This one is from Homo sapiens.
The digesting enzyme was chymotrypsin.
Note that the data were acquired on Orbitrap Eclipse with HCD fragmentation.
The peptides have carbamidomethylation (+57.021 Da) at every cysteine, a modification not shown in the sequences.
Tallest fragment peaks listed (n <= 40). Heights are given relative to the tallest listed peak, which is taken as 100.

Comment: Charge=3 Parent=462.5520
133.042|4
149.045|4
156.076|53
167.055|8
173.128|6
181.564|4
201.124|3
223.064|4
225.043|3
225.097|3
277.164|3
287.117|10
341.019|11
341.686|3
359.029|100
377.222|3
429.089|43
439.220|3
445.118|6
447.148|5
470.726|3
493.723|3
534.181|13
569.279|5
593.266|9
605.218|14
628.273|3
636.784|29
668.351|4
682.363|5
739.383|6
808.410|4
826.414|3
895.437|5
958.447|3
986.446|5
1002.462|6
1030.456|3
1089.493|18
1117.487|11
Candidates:
  ISHRSTVASCMH, probability 99%
Mods: only the fixed ones | Chemical formula: C55H92N20O18S2 | Explained intensity: 37% | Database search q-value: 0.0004 | Protein: Calcium/calmodulin-dependent protein kinase type II subunit alpha (CAMK2A, Q9UQM7) | Taxon: Homo sapiens | Precursor neutral mass: 1384.634 Da
Peak labels: Imm-C(cam) (133.042) | y1+ (156.076) | a2+ (173.128) | b2+ (201.124) | y2+ (287.117) | b6++ (341.686) | y3+ (447.148) | y4+ (534.181) | y10++ (593.266) | y5+ (605.218) | y11-NH3++ (628.273) | y11++ (636.784) | b6+ (682.363) | y9-H2O+ (1030.456)